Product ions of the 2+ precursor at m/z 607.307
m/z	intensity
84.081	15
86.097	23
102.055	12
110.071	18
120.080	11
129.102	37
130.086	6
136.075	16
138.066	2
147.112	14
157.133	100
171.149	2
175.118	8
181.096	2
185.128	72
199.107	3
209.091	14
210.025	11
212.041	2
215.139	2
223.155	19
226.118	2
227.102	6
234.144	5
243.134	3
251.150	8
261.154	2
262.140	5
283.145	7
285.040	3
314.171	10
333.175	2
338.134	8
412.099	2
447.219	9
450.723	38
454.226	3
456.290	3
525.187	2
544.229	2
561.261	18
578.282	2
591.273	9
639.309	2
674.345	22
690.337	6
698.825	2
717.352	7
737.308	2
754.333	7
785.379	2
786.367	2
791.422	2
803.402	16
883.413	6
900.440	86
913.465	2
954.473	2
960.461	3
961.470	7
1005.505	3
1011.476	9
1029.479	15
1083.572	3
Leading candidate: AIEPELNNADK
ID confidence: confident
Close rivals: nothing close
Modifications: none; Molecular formula: C51H84N14O20; Calculated mass: 1212.5986 Da; Explained intensity: 72%; Source protein: Glucose-6-phosphate isomerase (100115189, A0A7M6UW58); Protein positions: 527-537; Observed mass: 1212.599 Da
Peak labels: {"y1+": 147.11, "y2+": 262.14, "y3+": 333.18, "y4+": 447.22, "y5+": 561.26, "y6+": 674.35, "y8+": 900.44, "y8++": 450.72, "y9+": 1029.48, "b2+": 185.13, "b3+": 314.17, "y1-H2O+": 129.10, "y1-NH3+": 130.09, "y5-NH3+": 544.23, "y7-H2O+": 785.38, "y7-NH3+": 786.37, "y8-NH3+": 883.41, "y9-H2O+": 1011.48, "a2+": 157.13, "internal EP-CO": 199.11, "internal EP-H2O": 209.09, "internal IE-CO": 215.14, "internal EP": 227.10, "internal IE": 243.13, "internal PELN": 454.23, "internal PELNNA": 639.31, "K-NH3 immonium": 84.08, "L/I immonium": 86.10, "E immonium": 102.06}

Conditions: The sample comes from Nasonia vitripennis. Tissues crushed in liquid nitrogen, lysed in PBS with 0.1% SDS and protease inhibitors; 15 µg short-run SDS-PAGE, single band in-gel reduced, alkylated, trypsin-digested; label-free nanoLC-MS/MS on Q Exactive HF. The protease used was trypsin. Which instrument? Q Exactive HF.